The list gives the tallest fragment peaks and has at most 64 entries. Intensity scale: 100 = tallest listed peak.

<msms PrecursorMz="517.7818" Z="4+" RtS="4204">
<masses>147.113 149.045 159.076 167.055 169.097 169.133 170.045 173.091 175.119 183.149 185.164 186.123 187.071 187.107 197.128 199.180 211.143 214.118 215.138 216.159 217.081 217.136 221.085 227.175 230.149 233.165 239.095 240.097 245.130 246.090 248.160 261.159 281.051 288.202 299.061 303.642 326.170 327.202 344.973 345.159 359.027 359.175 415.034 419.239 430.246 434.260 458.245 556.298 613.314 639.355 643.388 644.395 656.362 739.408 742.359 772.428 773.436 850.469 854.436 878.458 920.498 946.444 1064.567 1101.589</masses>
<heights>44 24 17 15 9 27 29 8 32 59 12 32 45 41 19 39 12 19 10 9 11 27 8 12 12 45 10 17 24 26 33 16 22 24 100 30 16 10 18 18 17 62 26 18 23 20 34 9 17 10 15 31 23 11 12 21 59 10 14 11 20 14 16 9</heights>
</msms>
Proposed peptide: IMNVIGEPIDERGPIK(cm)TK
P(correct): 0.75
Not ruled out: none of these (0.25)
Precursor neutral mass: 2067.098 Da
Interpreted peaks:
147.113	y1+
217.136	a2+
230.149	y2-H2O+
245.130	b2+
248.160	y2+
326.170	int. PID
327.202	int. NVI
345.159	int. MNV
359.175	b3+
430.246	a4+
434.260	y3+
458.245	b4+
644.395	y5+
656.362	y11++
854.436	b8+
1101.589	y9+

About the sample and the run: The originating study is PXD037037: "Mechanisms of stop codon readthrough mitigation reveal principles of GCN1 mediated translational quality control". The study covers Caenorhabditis elegans and Homo sapiens. Peptides were produced with trypsin as the protease. These are HCD spectra acquired on Q Exactive HF.